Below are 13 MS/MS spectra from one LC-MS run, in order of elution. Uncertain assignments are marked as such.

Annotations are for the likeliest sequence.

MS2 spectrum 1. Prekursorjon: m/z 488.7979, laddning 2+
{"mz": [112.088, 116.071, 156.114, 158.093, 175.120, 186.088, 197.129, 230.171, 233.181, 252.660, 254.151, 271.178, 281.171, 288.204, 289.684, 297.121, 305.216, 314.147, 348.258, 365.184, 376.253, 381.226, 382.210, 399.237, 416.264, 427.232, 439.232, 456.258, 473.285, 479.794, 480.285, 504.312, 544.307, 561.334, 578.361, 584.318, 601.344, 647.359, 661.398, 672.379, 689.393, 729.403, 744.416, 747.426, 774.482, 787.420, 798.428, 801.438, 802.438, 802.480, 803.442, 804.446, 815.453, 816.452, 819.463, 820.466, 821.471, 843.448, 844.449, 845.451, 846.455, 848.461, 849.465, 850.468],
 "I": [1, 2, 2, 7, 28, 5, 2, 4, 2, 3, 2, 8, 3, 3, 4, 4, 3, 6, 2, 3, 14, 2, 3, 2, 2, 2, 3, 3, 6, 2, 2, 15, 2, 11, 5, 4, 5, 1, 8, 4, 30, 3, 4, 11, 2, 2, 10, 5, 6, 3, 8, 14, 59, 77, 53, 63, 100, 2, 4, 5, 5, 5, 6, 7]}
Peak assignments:
mz,ion
112.09,imm. R-17
158.09,y(1)-17
175.12,y(1)
305.22,intact tag
348.26,a(1)
376.25,b(1)
456.26,y(4)-17
473.29,y(4)
479.79,precursor-18^2+
480.29,precursor-17^2+
504.31,b(3)
584.32,y(6)-17
601.34,y(6)
774.48,a(6)
802.48,b(6)
Best hit: [+304.2071]-AAGQAVR - 0.55

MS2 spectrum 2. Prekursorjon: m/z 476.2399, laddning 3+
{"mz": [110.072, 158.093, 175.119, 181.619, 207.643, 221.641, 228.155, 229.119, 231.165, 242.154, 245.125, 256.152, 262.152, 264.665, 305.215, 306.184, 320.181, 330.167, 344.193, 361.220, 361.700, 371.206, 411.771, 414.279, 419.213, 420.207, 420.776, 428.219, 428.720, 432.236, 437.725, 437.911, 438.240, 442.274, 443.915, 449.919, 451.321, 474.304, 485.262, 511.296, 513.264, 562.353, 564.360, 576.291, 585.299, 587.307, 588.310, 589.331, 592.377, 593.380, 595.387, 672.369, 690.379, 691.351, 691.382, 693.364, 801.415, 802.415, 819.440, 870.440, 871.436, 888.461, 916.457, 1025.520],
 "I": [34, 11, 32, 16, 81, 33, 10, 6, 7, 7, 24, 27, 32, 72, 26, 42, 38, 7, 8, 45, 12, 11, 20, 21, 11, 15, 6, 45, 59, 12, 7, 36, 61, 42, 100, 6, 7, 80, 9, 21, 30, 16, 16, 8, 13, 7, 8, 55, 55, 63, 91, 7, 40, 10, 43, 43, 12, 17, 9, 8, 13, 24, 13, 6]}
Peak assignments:
mz,ion
110.07,imm. H
158.09,y(1)-17
175.12,y(1)
221.64,b(1)^2+
245.13,y(2)-17
256.15,b(2)-98^2+
262.15,y(2)
305.22,intact tag
320.18,b(3)-98^2+
330.17,int TDL
344.19,y(3)-17
361.22,y(3)
414.28,a(1)
428.22,b(5)-98^2+
442.27,b(1)
474.30,y(4)
511.30,b(2)-98
589.33,y(5)
672.37,y(6)-18
690.38,y(6)
801.42,y(7)-17
Best hit: [+304.2071]-HS[+79.9663]QTDLVSR - 0.99
Modifications: a TMTpro tag on the N-terminus and phosphorylation on S2
Theoretical neutral mass: 1425.6938 Da
Precursor error: +2.9 ppm
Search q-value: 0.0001
Protein match: Tumor protein p53-inducible protein 11 (Trp53i11, Q4QQM4)
Position in protein: 13-21
Taxon: Mus musculus

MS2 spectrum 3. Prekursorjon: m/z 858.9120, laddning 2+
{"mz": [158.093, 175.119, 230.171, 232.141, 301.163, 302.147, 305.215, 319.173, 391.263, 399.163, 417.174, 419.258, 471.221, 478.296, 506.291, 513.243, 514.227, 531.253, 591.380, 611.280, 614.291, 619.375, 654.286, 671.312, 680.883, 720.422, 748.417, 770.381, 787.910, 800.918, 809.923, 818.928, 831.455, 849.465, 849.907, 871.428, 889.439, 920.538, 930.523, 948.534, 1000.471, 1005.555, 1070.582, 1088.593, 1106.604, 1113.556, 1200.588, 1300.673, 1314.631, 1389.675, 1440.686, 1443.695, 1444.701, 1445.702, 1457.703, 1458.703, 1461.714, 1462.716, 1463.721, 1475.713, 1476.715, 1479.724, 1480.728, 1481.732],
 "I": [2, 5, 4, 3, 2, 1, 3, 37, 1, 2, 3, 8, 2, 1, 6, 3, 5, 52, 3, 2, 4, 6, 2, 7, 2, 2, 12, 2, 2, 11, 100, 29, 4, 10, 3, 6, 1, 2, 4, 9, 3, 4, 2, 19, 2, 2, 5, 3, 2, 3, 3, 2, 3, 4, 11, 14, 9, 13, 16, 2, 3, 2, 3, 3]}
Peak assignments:
mz,ion
158.09,y(1)-17
175.12,y(1)
232.14,y(2)
301.16,y(3)-18
302.15,y(3)-17
305.22,intact tag
319.17,y(3)
391.26,a(1)
417.17,y(4)-17
419.26,b(1)
478.30,a(2)
506.29,b(2)
513.24,y(5)-18
514.23,y(5)-17
531.25,y(5)
591.38,a(3)
614.29,y(6)-98
619.38,b(3)
671.31,y(7)-98
720.42,a(4)
748.42,b(4)
770.38,y(8)-98
809.92,precursor-98^2+
831.46,b(5)-18
849.47,b(5)
849.91,precursor-18^2+
871.43,y(9)-98
920.54,a(6)
930.52,b(6)-18
948.53,b(6)
1000.47,y(10)-98
1005.56,b(7)
1088.59,b(8)-98
1113.56,y(11)-98
1200.59,y(12)-98
1300.67,b(10)-98
Best hit: [+304.2071]-NSLETVGT[+79.9663]PDSGR - 0.99
Modifications: a TMTpro tag on the N-terminus and phosphorylation on T8
Theoretical neutral mass: 1715.8052 Da
Precursor error: +2.5 ppm
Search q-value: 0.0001
Protein match: Synaptotagmin-7 (Syt7, Q9R0N7)
Position in protein: 51-63
Taxon: Mus musculus

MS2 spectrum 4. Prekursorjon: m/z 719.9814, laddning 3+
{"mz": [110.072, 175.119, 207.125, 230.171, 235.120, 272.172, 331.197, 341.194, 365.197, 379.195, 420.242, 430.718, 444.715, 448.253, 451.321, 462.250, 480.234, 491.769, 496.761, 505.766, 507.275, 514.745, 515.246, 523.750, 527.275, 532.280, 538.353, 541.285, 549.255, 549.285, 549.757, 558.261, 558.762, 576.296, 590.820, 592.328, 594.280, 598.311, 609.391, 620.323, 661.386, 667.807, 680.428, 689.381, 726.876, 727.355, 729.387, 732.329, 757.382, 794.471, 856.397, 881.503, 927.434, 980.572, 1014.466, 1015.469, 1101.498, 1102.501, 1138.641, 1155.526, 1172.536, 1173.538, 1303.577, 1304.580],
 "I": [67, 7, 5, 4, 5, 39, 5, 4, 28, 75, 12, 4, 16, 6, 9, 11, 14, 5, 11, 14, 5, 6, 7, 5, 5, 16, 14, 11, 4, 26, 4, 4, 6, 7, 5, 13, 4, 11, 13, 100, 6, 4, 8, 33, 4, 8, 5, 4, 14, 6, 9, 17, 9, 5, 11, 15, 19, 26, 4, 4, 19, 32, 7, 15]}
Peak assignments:
mz,ion
110.07,imm. H
175.12,y(1)
272.17,y(2)
341.19,y(3)-98
379.20,b(4)^2+
420.24,b(1)
444.72,b(5)^2+
480.23,b(6)^2+
514.75,b(7)-18^2+
515.25,b(7)-18^2+ isotope
523.75,b(7)^2+
527.28,y(4)-98
549.29,b(2)
558.26,b(8)-18^2+
558.76,b(8)-18^2+ isotope
592.33,a(3)
598.31,y(5)-98
620.32,b(3)
727.36,y(6)-98
729.39,a(4)
757.38,b(4)
856.40,y(7)-98
927.43,y(8)-98
1014.47,y(9)-98
1101.50,y(10)-98
1102.50,y(10)-98 isotope
1172.54,y(11)-98
1303.58,y(12)-98
Best hit: [+304.2071]-DEAHMASSAEEAWS[+79.9663]PR - 0.99
Modifications: a TMTpro tag on the N-terminus and phosphorylation on S14
Theoretical neutral mass: 2156.9159 Da
Precursor error: +3.0 ppm
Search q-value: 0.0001
Protein match: Erythrocyte membrane protein band 4.1 like 1 (Epb41l1, E9PV14)
Position in protein: 814-829
Taxon: Mus musculus

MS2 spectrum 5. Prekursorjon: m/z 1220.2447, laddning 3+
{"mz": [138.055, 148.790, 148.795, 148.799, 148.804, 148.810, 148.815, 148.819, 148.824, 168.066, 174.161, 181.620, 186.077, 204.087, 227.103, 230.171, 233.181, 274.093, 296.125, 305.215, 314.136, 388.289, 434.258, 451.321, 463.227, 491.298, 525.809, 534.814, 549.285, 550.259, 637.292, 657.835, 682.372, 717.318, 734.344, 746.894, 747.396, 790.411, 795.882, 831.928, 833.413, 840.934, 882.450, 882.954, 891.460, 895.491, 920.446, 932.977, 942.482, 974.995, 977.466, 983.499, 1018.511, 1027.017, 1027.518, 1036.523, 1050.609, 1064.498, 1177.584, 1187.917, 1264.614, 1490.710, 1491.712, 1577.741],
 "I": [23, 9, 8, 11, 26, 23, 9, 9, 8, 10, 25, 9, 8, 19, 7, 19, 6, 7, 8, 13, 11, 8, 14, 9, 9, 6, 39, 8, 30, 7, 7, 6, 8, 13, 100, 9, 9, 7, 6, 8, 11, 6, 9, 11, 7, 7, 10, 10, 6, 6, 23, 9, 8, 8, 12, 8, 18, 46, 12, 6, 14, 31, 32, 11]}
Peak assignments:
mz,ion
227.10,int PE
296.13,int PSE-18
305.22,intact tag
314.14,int PSE
434.26,b(1)
463.23,y(5)
491.30,b(3)^2+
525.81,b(4)-98^2+
549.29,b(2)
550.26,y(6)
637.29,y(7)
657.84,b(6)-18^2+
682.37,b(7)-98^2+
717.32,y(8)-17
734.34,y(8)
746.89,b(8)-98^2+
747.40,b(8)-98^2+ isotope
790.41,b(9)-98^2+
795.88,b(8)^2+
833.41,y(9)
840.93,b(10)-98^2+
891.46,b(11)-98^2+
920.45,y(10)
977.47,y(11)
1050.61,b(4)-98
1064.50,y(12)
1177.58,y(13)
1264.61,y(14)
1490.71,y(16)
1491.71,y(16) isotope
1577.74,y(17)
Best hit: [+304.2071]-EDK[+304.2071]S[+79.9663]PSEESTTTTSPESISGSVPSSGSSGR - 0.95; alternatively [+304.2071]-EDK[+304.2071]SPS[+79.9663]EESTTTTSPESISGSVPSSGSSGR - 0.05
Modifications: a TMTpro tag on the N-terminus, a TMTpro tag on K3 and phosphorylation on S4
Theoretical neutral mass: 3657.7028 Da
Precursor error: +2.6 ppm
Protein match: UV excision repair protein RAD23 homolog A (Rad23a, P54726)
Position in protein: 120-149
Taxon: Mus musculus

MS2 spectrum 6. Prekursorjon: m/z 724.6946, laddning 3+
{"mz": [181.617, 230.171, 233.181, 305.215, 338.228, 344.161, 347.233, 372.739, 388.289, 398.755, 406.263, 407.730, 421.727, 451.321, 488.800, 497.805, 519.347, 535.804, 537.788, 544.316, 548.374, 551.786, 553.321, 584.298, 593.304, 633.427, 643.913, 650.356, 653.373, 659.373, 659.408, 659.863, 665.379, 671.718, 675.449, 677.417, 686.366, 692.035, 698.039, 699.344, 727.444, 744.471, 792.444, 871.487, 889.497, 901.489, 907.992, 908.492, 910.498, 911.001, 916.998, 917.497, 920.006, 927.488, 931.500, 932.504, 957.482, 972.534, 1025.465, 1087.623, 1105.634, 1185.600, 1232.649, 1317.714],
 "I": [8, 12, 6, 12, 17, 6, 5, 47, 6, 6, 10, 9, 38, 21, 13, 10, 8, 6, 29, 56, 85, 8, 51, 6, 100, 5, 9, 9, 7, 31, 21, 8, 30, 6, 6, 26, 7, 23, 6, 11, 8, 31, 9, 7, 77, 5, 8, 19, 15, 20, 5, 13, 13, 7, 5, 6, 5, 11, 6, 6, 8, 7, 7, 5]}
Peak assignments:
mz,ion
305.22,intact tag
338.23,b(3)^2+
372.74,b(4)-98^2+
406.26,b(1)
421.73,b(4)^2+
451.32,y(1)
519.35,b(2)
548.37,y(2)
551.79,b(6)^2+
593.30,b(7)-98^2+
659.41,y(3)-18
675.45,b(3)
677.42,y(3)
692.04,precursor-98^3+
699.34,b(9)-98^2+
744.47,b(4)-98
792.44,y(4)
871.49,y(5)-18
889.50,y(5)
972.53,y(6)-98
1185.60,b(7)-98
1232.65,y(8)-98
Best hit: [+304.2071]-TIRS[+79.9663]PYT[+79.9663]PDEPK[+304.2071] - 0.99
Modifications: a TMTpro tag on the N-terminus, phosphorylation on S4, phosphorylation on T7 and a TMTpro tag on K12
Theoretical neutral mass: 2171.0562 Da
Precursor error: +2.7 ppm
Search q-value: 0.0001
Protein match: Amyloid-beta A4 precursor protein-binding family A member 1 (Apba1, B2RUJ5)
Position in protein: 369-380
Taxon: Mus musculus

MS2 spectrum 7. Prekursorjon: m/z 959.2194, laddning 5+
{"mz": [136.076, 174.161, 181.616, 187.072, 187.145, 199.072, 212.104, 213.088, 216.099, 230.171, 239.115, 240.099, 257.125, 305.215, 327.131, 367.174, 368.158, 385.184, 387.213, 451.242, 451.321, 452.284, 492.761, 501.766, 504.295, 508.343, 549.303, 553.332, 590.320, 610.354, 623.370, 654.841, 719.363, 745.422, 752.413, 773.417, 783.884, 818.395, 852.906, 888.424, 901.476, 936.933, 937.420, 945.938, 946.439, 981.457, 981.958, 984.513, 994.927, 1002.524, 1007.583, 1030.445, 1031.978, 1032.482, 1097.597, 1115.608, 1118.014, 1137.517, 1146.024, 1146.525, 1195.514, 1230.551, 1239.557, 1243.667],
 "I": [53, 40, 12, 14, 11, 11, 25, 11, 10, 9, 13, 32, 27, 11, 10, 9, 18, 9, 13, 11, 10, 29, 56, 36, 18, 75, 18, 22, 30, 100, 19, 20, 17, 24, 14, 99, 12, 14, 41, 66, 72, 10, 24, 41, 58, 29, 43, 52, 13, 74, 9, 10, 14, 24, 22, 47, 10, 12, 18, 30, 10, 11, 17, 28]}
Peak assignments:
mz,ion
136.08,imm. Y
187.07,int EG
216.10,int QS
257.13,int QQ
305.22,intact tag
385.18,int QQQ
451.32,y(1)
452.28,b(1)
504.30,y(6)^2+
508.34,y(2)
553.33,b(2)
590.32,y(8)^2+
610.35,b(3)
623.37,y(3)
654.84,y(9)^2+
719.36,y(10)^2+
745.42,a(4)
752.41,y(4)
773.42,b(4)
783.88,y(11)^2+
818.40,y(12)-98^2+
901.48,b(5)
937.42,y(14)-98^2+
984.51,b(6)-18
994.93,y(15)-98^2+
1002.52,b(6)
1007.58,y(6)
1030.45,y(16)-98^2+
1097.60,b(7)-18
1115.61,b(7)
1243.67,b(8)
Best hit: [+304.2071]-FTGYQTIQQQSSSETEGEGGNTADAS[+79.9663]S[+79.9663]EEEGDRVEDGK[+304.2071] - 0.90
Modifications: a TMTpro tag on the N-terminus, phosphorylation on S26, phosphorylation on S27 and a TMTpro tag on K38
Theoretical neutral mass: 4791.0479 Da
Precursor error: +2.7 ppm
Protein match: Hepatoma-derived growth factor-related protein 3 (Hdgfl3, Q9JMG7)
Position in protein: 96-133
Taxon: Mus musculus

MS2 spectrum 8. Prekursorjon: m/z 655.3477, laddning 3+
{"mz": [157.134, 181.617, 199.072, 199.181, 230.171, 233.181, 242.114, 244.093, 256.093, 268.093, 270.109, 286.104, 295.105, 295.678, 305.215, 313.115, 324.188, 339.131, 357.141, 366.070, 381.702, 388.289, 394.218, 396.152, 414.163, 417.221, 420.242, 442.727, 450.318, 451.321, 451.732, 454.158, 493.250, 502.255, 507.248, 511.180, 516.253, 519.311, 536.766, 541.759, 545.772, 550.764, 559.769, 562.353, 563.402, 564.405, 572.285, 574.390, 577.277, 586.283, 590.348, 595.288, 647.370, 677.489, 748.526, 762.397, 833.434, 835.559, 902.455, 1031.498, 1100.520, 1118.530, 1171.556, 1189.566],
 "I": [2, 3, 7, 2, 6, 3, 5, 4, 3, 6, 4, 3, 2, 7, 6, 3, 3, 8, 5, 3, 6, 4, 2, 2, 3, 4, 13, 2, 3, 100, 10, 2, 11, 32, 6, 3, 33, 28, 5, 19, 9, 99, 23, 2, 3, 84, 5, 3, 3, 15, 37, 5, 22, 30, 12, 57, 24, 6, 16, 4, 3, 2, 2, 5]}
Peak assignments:
mz,ion
244.09,int AGD
305.22,intact tag
420.24,b(1)
451.32,y(1)
519.31,b(2)
562.35,a(3)
564.41,y(2)
590.35,b(3)
647.37,b(4)
677.49,y(3)
748.53,y(4)
762.40,b(5)
833.43,b(6)
835.56,y(5)
902.46,b(7)-98
1031.50,b(8)-98
1118.53,b(9)-98
1189.57,b(10)-98
Best hit: [+304.2071]-DVAGDAS[+79.9663]ESALLK[+304.2071] - 0.99
Modifications: a TMTpro tag on the N-terminus, phosphorylation on S7 and a TMTpro tag on K13
Theoretical neutral mass: 1963.0160 Da
Precursor error: +2.7 ppm
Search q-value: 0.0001
Protein match: Sodium/potassium-transporting ATPase subunit alpha-3 (Atp1a3, Q6PIC6)
Position in protein: 436-448
Taxon: Mus musculus

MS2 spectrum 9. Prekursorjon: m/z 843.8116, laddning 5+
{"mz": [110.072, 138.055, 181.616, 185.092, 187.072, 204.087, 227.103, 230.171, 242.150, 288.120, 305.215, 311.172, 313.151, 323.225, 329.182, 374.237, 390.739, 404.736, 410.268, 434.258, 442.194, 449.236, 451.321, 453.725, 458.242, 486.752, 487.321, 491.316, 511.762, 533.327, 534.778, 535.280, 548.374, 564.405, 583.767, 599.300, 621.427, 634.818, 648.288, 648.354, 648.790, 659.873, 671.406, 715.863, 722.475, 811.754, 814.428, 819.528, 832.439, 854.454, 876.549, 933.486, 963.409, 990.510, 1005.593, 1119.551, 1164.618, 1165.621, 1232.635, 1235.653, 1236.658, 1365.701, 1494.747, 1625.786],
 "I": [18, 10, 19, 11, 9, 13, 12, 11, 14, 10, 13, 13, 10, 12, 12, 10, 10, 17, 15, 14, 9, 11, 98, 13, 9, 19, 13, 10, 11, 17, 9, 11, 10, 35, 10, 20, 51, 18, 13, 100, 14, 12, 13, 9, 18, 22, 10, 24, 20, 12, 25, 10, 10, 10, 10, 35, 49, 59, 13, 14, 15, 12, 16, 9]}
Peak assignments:
mz,ion
185.09,int PS
187.07,int GE
227.10,int PE
242.15,int LQ
288.12,int TGE
305.22,intact tag
313.15,int PSQ
410.27,y(5)^2+
434.26,b(1)
442.19,int PSQE
451.32,y(1)
533.33,b(2)
564.41,y(2)
621.43,y(3)
648.35,b(3)
722.48,y(4)
814.43,b(5)-18
819.53,y(5)
832.44,b(5)
876.55,y(6)
933.49,b(6)
990.51,b(7)
1005.59,y(7)
1119.55,b(8)
1232.64,b(9)
Best hit: [+304.2071]-EVDPSTGELQS[+79.9663]LQMPESEGPSSLDPSQEGPTGLK[+304.2071] - 0.35; alternatively [+304.2071]-EVDPSTGELQSLQMPES[+79.9663]EGPSSLDPSQEGPTGLK[+304.2071] - 0.15; alternatively [+304.2071]-EVDPSTGELQSLQMPESEGPS[+79.9663]SLDPSQEGPTGLK[+304.2071] - 0.15; alternatively [+304.2071]-EVDPSTGELQSLQMPESEGPSSLDPS[+79.9663]QEGPTGLK[+304.2071] - 0.15

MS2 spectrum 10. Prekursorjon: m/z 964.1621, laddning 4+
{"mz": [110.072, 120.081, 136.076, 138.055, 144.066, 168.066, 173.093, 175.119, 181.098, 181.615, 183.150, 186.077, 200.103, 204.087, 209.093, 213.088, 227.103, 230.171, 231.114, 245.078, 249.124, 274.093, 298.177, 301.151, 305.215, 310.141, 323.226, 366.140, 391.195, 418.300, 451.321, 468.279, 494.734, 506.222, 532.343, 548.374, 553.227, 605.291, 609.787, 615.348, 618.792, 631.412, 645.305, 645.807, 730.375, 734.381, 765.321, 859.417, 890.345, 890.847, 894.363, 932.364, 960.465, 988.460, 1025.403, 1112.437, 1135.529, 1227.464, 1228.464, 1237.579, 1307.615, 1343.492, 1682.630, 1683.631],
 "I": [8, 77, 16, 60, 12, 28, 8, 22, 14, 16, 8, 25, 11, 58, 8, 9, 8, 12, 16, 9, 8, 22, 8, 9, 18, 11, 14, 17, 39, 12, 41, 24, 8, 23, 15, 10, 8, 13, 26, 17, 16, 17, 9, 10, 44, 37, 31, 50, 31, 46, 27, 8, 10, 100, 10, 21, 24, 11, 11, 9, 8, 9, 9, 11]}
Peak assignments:
mz,ion
120.08,imm. F
136.08,imm. Y
173.09,int TA
175.12,y(1)
200.10,int AQ
213.09,int PD
231.11,int FT-18
245.08,int DE
249.12,int FT
301.15,int TAQ
305.22,intact tag
310.14,int PPD
391.20,y(3)
468.28,b(1)
506.22,y(4)
553.23,int PPDQD
605.29,y(5)
615.35,b(2)
730.38,b(3)
765.32,y(6)
859.42,b(4)
890.35,y(15)^2+
890.85,y(15)^2+ isotope
894.36,y(7)
960.47,a(5)
988.46,b(5)
1025.40,y(8)
1112.44,y(9)
1135.53,b(6)
1227.46,y(10)
1228.46,y(10) isotope
1307.62,b(8)
1682.63,y(14)
1683.63,y(14) isotope
Best hit: [+304.2071]-YFDEEFTAQMITIT[+79.9663]PPDQDDSMEC[+57.0215]VDSER - 0.60; alternatively [+304.2071]-YFDEEFTAQMIT[+79.9663]ITPPDQDDSMEC[+57.0215]VDSER - 0.20; alternatively [+304.2071]-YFDEEFT[+79.9663]AQMITITPPDQDDSMEC[+57.0215]VDSER - 0.20
Protein match: RAC-alpha serine/threonine-protein kinase (Akt1, P31750)
Position in protein: 437-465
Taxon: Mus musculus

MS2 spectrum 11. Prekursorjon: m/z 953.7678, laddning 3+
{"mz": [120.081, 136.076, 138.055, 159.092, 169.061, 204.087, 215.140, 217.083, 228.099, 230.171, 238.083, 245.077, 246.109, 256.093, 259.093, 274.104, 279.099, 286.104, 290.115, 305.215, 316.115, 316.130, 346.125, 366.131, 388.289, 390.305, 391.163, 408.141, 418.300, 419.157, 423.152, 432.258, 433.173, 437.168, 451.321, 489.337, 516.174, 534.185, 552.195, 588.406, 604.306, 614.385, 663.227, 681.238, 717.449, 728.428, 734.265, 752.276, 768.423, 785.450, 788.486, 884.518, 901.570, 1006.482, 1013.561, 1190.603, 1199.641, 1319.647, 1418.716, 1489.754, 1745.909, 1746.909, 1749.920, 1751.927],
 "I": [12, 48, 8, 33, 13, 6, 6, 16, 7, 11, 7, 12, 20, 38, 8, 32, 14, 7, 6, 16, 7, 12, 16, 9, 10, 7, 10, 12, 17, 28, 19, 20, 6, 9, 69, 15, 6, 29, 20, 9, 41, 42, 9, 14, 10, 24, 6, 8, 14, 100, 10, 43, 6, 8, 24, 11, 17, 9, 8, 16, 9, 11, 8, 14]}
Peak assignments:
mz,ion
120.08,imm. F
136.08,imm. Y
159.09,imm. W
169.06,b(2)-18
215.14,int IT
217.08,int SE
245.08,int DE
246.11,a(3)
256.09,b(3)-18
259.09,int EE
274.10,b(3)
279.10,int YD
305.22,intact tag
316.12,int DEA
316.13,int WE
346.13,int SEE
366.13,int SYD
408.14,int YDE
419.16,b(4)-18
423.15,int GSYD
437.17,b(4)
451.32,y(1)
534.19,b(5)-18
552.20,b(5)
614.39,y(2)
663.23,b(6)-18
681.24,b(6)
728.43,y(3)
734.27,b(7)-18
752.28,b(7)
768.42,y(4)-17
785.45,y(4)
884.52,y(5)
1013.56,y(6)
1199.64,y(7)
Best hit: [+42.0106]-SGSYDEASEEITDSFWEVGNYK[+304.2071] - 0.99
Modifications: acetylation on the N-terminus and a TMTpro tag on K22
Theoretical neutral mass: 2858.2731 Da
Precursor error: +3.0 ppm
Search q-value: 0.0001
Protein match: Protein kinase C and casein kinase substrate in neurons protein 1 (Pacsin1, Q61644)
Position in protein: 2-23
Taxon: Mus musculus

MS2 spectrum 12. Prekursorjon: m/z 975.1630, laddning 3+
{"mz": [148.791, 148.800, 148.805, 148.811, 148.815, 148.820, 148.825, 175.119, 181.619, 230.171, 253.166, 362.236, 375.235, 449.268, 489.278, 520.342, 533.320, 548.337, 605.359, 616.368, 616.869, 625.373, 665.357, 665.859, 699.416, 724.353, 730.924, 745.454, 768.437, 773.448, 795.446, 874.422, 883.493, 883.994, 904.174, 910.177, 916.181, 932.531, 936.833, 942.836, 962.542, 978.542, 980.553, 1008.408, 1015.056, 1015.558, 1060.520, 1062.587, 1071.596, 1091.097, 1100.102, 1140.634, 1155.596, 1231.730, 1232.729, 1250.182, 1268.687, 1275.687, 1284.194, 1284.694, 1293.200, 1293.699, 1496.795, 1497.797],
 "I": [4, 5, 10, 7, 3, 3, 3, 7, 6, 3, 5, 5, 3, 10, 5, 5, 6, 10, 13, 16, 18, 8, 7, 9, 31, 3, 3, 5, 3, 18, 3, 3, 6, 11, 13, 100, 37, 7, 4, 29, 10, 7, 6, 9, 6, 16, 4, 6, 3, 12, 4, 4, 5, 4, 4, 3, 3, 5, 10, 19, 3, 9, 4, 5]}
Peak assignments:
mz,ion
175.12,y(1)
362.24,b(1)
375.24,y(3)
449.27,b(2)
489.28,y(4)
520.34,a(3)
548.34,b(3)
605.36,b(4)
616.37,y(11)-98^2+
616.87,y(11)-98^2+ isotope
665.36,y(11)^2+
665.86,y(11)^2+ isotope
699.42,y(6)
745.45,a(6)
768.44,y(7)-98
773.45,b(6)
883.49,b(15)-98^2+
883.99,b(15)-98^2+ isotope
962.54,y(9)-98
980.55,b(17)-98^2+
1060.52,y(9)
1231.73,y(11)-98
1232.73,y(11)-98 isotope
1268.69,b(11)-98
1496.80,b(13)-98
1497.80,b(13)-98 isotope
Best hit: [+304.2071]-GSVGPAPS[+79.9663]LSELDLRPPS[+79.9663]PINLSR - 0.65; alternatively [+304.2071]-GSVGPAPSLS[+79.9663]ELDLRPPS[+79.9663]PINLSR - 0.35
Protein match: Proline-rich transmembrane protein 3 (Prrt3, Q6PE13)
Position in protein: 782-805
Taxon: Mus musculus

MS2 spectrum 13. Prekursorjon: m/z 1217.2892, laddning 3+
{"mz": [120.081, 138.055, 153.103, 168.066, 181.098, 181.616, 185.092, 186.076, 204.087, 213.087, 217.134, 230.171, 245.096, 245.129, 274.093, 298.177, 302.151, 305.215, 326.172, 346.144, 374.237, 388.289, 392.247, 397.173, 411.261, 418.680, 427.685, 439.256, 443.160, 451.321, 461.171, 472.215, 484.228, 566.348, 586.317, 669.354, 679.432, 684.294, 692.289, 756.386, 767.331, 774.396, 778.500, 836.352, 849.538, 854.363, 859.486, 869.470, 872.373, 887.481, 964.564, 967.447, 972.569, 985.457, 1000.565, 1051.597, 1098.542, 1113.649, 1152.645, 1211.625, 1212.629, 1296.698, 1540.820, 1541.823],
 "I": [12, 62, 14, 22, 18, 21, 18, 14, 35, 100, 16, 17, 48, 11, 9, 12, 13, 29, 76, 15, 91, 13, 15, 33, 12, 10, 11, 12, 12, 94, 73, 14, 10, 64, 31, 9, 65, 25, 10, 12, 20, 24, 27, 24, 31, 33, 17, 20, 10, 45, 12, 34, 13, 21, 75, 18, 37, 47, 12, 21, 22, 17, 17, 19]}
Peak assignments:
mz,ion
120.08,imm. F
185.09,int PD-28
213.09,int PD
217.13,int PF-28
245.10,int PM[+15.9949]
245.13,int PF
302.15,int PFG
305.22,intact tag
326.17,int LPD
346.14,int PM[+15.9949]T
439.26,int LLPD
451.32,y(1)
461.17,int PM[+15.9949]TD
472.22,b(1)
566.35,y(2)
586.32,b(3)-98
679.43,y(3)
684.29,b(3)
767.33,b(4)-18
774.40,b(5)-98
778.50,y(4)
849.54,y(5)
854.36,b(5)-18
872.37,b(5)
887.48,b(6)-98
964.56,y(6)
967.45,b(6)-18
985.46,b(6)
1000.57,b(7)-98
1051.60,y(7)
1098.54,b(7)
1113.65,b(8)-98
1152.65,y(8)
1211.63,b(8)
1212.63,b(8) isotope
1296.70,y(10)
1540.82,y(12)
1541.82,y(12) isotope
Best hit: [+304.2071]-S[+79.9663]PDTSLLLPDLLPM[+15.9949]TDPFGSTSDAVIDK[+304.2071] - 0.99
Modifications: a TMTpro tag on the N-terminus, phosphorylation on S1, oxidation on M14 and a TMTpro tag on K28
Theoretical neutral mass: 3648.8383 Da
Precursor error: +2.1 ppm
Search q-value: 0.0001
Protein match: AP2-associated protein kinase 1 (Aak1, Q3UHJ0)
Position in protein: 795-822
Taxon: Mus musculus

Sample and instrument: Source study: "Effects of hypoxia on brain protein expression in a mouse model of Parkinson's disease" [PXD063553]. The sample under study is from Mus musculus. The study tests whether chronic continuous hypoxia (11% oxygen) prevents neurodegeneration in a mouse Parkinson's disease model made by intrastriatal injection of alpha-synuclein preformed fibrils, with alpha-synuclein monomer as the control. Substantia nigra proteomes and phosphoproteomes from four groups (monomer or fibril injection, each under normoxia or hypoxia) were quantified by TMTpro multiplexing. Substantia nigra lysed in urea/SDS EPPS buffer, reduced, alkylated, SP3 cleanup, Lys-C/trypsin digestion, TMTpro labelling and pooling; Fe-NTA phosphopeptide enrichment, flow-through for total proteome with basic reversed-phase fractionation; Orbitrap Fusion Lumos/Eclipse LC-MS/MS. The sample: strain: C57BL/6J; material: substantia nigra; extract: phosphopeptide enrichment (Fe-NTA); method: TMTpro multiplex, Orbitrap LC-MS/MS; mixed conditions: alpha-synuclein monomer or preformed fibril injection, normoxia (21% oxygen) or hypoxia (11% oxygen). Enzyme: trypsin. Note that fragmentation was by HCD.